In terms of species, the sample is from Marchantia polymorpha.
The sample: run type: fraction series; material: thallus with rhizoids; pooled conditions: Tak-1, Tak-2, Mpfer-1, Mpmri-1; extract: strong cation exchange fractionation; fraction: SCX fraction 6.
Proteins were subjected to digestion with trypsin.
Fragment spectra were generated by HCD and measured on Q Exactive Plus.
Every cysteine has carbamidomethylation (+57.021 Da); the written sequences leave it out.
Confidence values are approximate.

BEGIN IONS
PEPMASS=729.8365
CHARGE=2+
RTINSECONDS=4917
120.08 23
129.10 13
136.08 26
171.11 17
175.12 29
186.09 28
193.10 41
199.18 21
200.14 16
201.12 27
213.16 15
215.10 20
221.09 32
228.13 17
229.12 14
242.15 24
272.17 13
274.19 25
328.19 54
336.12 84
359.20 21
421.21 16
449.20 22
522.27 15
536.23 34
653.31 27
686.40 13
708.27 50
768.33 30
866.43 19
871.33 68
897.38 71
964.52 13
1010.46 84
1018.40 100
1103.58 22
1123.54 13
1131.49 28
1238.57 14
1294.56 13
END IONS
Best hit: GYDIIEDMYSPR
Chance of being right: 90%
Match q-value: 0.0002
Stretches of unproven order: G1-Y2
Matched peaks: 136.08 -> imm(Y); 175.12 -> y(1); 193.10 -> a(2); 201.12 -> int. DI-CO; 221.09 -> b(2); 229.12 -> int. DI; 272.17 -> y(2); 336.12 -> b(3); 359.20 -> y(3); 421.21 -> a(4); 449.20 -> b(4); 522.27 -> y(4); 653.31 -> y(5); 768.33 -> y(6); 897.38 -> y(7); 1010.46 -> y(8); 1123.54 -> y(9); 1238.57 -> y(10)